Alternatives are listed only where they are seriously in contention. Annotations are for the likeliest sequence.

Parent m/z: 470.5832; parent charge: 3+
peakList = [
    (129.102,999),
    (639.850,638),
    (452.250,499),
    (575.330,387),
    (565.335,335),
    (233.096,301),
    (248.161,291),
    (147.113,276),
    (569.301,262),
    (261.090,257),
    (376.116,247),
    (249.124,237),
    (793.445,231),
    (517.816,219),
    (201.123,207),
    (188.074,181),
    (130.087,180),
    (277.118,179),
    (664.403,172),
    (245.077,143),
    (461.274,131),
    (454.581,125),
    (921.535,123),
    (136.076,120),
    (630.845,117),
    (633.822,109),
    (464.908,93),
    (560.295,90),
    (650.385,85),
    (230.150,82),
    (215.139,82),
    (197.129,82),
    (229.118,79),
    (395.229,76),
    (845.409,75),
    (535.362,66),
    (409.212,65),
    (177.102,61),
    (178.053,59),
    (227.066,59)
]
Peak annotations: y1 +K at 147.11 | y2 +T at 248.16 | y3 +F at 395.23 | y4 +G at 452.25 | y5 +L at 565.34 | y6 +V at 664.40 | y7 +E at 793.45 | y8 +K at 921.54 | y8(2+) at 461.27 | y9(2+) +I at 517.82 | y10(2+) +D at 575.33 | y11(2+) +E at 639.85 | b2 +ME at 261.09 | b3 +D at 376.12 | b7 at 845.41 | y1-18 at 129.10 | y1-17 at 130.09 | y2-18 at 230.15 | y11-18(2+) at 630.85 | a2 at 233.10 | precursor-17(3+) at 464.91 | internal-DI-28 at 201.12 | internal-ED-18 at 227.07 | internal-DI at 229.12 | internal-ED at 245.08 | internal-FT at 249.12
Peptide call: MEDIKEVLGFTK [near certain, 99%]
PTMs: none
Explained intensity: 80%
Backbone bonds with an ion: 11 of 11
From protein: Uncharacterized protein DDB_G0290685 (DDB_G0290685, Q54G14)
Position in protein: 152-163
Residues whose order the peaks leave open: none

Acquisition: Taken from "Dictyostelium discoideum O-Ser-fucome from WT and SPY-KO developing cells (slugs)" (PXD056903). The sample is from Dictyostelium discoideum. Experimental condition: strain: AX3; genotype: wild type; treatment: immunoprecipitation with anti-O-Ser-fucose antibody; extract: anti-FOS immunoprecipitate. The protease here was trypsin. The instrument was Q Exactive Plus, and the fragmentation method was HCD.